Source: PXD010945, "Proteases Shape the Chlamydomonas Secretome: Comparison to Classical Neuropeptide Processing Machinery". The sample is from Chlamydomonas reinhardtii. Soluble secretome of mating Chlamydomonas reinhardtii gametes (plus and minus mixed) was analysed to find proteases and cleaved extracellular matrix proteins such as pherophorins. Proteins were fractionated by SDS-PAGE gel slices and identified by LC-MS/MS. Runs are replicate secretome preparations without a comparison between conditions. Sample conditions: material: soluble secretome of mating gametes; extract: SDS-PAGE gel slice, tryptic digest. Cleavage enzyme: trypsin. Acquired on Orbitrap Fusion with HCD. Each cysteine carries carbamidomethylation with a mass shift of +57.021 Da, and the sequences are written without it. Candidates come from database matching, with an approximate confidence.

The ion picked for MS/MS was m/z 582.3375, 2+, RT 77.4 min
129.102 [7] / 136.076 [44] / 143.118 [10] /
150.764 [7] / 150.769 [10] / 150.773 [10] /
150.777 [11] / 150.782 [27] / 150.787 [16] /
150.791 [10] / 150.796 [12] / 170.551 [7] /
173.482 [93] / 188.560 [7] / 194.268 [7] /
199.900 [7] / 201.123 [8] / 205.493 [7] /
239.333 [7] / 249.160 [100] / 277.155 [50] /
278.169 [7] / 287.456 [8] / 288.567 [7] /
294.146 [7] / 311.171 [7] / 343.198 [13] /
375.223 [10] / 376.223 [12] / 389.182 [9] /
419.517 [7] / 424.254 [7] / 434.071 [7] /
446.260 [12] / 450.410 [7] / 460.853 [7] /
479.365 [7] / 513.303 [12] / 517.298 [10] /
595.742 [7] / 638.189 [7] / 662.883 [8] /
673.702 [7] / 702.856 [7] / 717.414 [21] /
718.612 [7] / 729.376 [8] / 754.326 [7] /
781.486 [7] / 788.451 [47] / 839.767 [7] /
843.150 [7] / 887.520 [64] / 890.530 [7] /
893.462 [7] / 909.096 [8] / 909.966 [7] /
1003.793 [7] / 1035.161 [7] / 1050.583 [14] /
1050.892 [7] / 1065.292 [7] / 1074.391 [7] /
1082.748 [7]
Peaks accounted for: 788.451: y7; 887.520: y8 +V; 1050.583: y9 +Y; 277.155: b2 +IY; 376.223: b3 +V; 249.160: a2; 136.076: imm. Y
Leading candidate: IYVVAKSMPR (70%); else something else (30%)
Observed mass: 1162.660 Da